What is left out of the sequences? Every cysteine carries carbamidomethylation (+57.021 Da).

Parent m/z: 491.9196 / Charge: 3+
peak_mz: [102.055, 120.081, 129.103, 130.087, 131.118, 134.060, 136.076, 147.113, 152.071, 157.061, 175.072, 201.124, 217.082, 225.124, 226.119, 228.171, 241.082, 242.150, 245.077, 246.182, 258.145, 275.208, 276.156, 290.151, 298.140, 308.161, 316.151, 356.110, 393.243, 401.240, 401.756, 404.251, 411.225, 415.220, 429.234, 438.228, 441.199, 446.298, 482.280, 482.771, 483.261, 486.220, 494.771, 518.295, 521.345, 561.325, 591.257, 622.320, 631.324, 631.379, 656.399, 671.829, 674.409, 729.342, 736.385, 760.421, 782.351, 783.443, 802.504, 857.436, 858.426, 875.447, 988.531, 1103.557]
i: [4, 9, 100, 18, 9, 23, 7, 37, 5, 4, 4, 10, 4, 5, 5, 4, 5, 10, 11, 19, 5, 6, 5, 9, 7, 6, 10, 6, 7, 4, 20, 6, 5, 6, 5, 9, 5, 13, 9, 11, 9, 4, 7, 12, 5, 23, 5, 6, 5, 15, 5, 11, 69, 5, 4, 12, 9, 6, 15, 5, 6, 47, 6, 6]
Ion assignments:
* 147.113 = y1
* 276.156 = y2
* 404.251 = y3
* 518.295 = y4
* 631.379 = y5
* 760.421 = y6
* 875.447 = y7
* 438.228 = y7 2+
* 988.531 = y8
* 494.771 = y8 2+
* 1103.557 = y9
* 242.150 = b2
* 486.220 = b4
* 129.103 = y1-H2O
* 130.087 = y1-NH3
* 258.145 = y2-H2O
* 857.436 = y7-H2O
* 858.426 = y7-NH3
* 671.829 = y11-H2O 2+
* 225.124 = b2-NH3
* 102.055 = immonium E
Hits:
1) IQEDIN[Deamidated]EINKEK (secure)
PTMs: deamidation on N6
Mass error: +0.8 ppm
Intensity explained: 44%
Bond coverage: 10 of 11
Measured neutral mass: 1472.737 Da

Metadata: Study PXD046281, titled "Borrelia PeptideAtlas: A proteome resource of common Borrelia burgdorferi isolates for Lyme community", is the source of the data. Sample from Borreliella burgdorferi. Conditions of this sample: run type: fraction series; strain: B31-5A4; extract: total proteome, high pH reversed-phase fractionation; fraction: fraction 6.